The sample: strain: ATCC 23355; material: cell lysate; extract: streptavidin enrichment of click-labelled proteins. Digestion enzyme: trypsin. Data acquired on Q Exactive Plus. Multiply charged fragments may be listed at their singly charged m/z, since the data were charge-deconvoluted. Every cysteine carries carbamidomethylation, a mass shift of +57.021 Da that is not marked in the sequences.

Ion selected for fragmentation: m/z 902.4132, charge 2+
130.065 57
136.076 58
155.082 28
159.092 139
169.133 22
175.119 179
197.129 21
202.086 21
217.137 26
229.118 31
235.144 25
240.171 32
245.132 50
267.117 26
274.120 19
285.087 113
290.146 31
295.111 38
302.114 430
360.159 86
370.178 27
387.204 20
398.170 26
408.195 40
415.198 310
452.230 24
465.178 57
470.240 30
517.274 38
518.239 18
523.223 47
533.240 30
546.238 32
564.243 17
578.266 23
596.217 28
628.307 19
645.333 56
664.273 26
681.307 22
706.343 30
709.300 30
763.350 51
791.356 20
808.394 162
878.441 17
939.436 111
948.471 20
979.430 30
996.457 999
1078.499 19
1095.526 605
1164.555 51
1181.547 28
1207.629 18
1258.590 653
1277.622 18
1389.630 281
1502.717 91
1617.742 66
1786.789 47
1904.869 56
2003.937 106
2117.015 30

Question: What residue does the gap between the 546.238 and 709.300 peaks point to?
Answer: The separation is 163.062, consistent with tyrosine (Y) at residue mass 163.063.

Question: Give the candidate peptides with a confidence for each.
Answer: WDLMYVGMYQNIDR (99%)

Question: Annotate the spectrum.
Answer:
mz,ion
175.119,y1
290.146,y2
517.274,y4
645.333,y5
939.436,y7
1095.526,y9
1258.590,y10
1389.630,y11
1502.717,y12
1617.742,y13
302.114,b2
415.198,b3
546.238,b4
709.300,b5
628.307,y5-NH3
979.430,y8-NH3
1078.499,y9-NH3
274.120,a2
387.204,a3
518.239,a4
681.307,a5
217.137,internal-LM-CO
229.118,internal-DL
245.132,internal-LM
267.117,internal-MY-CO
295.111,internal-MY
360.159,internal-DLM
408.195,internal-LMY
523.223,internal-DLMY
136.076,Imm-Y
159.092,Imm-W